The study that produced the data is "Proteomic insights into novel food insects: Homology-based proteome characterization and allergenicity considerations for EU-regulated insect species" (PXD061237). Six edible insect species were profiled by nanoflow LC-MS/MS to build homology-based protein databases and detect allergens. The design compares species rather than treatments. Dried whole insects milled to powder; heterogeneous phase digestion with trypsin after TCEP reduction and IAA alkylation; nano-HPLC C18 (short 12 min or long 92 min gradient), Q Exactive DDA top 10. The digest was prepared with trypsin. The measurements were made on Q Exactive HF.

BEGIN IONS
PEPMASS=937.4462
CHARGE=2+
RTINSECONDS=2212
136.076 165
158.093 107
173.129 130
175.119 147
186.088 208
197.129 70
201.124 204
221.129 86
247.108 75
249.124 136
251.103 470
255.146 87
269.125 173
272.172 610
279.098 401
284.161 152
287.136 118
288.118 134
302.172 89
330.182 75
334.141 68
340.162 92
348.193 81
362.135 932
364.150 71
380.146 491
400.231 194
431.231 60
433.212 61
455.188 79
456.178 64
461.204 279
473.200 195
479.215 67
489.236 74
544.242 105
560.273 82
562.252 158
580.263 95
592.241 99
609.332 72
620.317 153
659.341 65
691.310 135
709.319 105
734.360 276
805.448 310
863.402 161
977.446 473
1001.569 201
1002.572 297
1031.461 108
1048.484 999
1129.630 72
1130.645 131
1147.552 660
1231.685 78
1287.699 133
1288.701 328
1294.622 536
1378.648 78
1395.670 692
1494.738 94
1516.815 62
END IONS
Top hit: DYTVTFVANENGYQPR (prob. 0.99)
Elemental formula: C83H120N22O28
Calculated mass: 1872.8642 Da
Explained intensity: 73%
Bonds covered: 13 of 15
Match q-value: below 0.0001
Order not fixed by the main ion series: D1-Y2, G12-Y13
Annotated peaks: {"136.076": "Imm-Y", "158.093": "y1-NH3", "173.129": "internal-TV-CO", "175.119": "y1", "186.088": "internal-AN", "201.124": "internal-TV", "221.129": "internal-TF-CO", "249.124": "internal-TF", "251.103": "a2", "255.146": "y2-NH3", "272.172": "y2", "279.098": "b2", "284.161": "internal-TVT-H2O", "302.172": "internal-TVT", "330.182": "internal-VTF-H2O", "348.193": "internal-VTF", "362.135": "b3-H2O", "380.146": "b3", "400.231": "y3", "461.204": "b4-H2O", "479.215": "b4", "562.252": "b5-H2O", "580.263": "b5", "620.317": "y5", "709.319": "b6-H2O", "734.360": "y6", "863.402": "y7", "977.446": "y8", "1031.461": "y9-NH3", "1048.484": "y9", "1147.552": "y10", "1294.622": "y11", "1378.648": "y12-NH3", "1395.670": "y12", "1494.738": "y13"}